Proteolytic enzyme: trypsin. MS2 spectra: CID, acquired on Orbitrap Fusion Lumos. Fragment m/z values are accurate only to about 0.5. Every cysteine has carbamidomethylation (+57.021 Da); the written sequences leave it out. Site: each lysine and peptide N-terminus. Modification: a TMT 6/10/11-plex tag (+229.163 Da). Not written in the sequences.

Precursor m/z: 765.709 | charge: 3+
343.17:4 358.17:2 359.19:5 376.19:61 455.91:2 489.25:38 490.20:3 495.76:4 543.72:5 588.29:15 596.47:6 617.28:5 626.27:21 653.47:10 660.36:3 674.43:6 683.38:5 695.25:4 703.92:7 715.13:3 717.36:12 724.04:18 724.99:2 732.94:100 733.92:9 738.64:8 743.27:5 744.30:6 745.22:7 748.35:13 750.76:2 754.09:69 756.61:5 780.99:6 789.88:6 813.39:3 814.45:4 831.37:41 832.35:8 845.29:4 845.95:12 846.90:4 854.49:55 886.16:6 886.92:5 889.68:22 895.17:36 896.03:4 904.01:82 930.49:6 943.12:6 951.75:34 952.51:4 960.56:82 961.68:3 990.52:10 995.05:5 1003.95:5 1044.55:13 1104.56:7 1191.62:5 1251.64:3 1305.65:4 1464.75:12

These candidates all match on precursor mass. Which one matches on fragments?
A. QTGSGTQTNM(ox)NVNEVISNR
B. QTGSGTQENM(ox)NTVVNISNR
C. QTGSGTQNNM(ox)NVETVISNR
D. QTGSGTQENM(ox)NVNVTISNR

A: QTGSGTQTNM(ox)NVNEVISNR.

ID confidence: 99%
Peak identities: 376.19 = y3 | 489.25 = y4 | 588.29 = y5 | 717.36 = y6 | 831.37 = y7 | 930.49 = y8 | 1044.55 = y9 | 1191.62 = y10 | 596.47 = y10²⁺ | 1305.65 = y11 | 653.47 = y11²⁺ | 703.92 = y12²⁺ | 660.36 = b5 | 990.52 = b8 | 1104.56 = b9 | 1251.64 = b10 | 626.27 = b10²⁺ | 683.38 = b11²⁺ | 1464.75 = b12 | 732.94 = b12²⁺ | 789.88 = b13²⁺ | 854.49 = b14²⁺ | 904.01 = b15²⁺ | 960.56 = b16²⁺ | 1003.95 = b17²⁺ | 813.39 = y7-H2O | 814.45 = y7-NH3 | 744.30 = b6-NH3 | 617.28 = b10-H2O²⁺ | 674.43 = b11-H2O²⁺ | 724.04 = b12-H2O²⁺ | 780.99 = b13-H2O²⁺ | 895.17 = b15-H2O²⁺ | 951.75 = b16-H2O²⁺ | 995.05 = b17-H2O²⁺ | 490.20 = y4+i | 832.35 = y7+i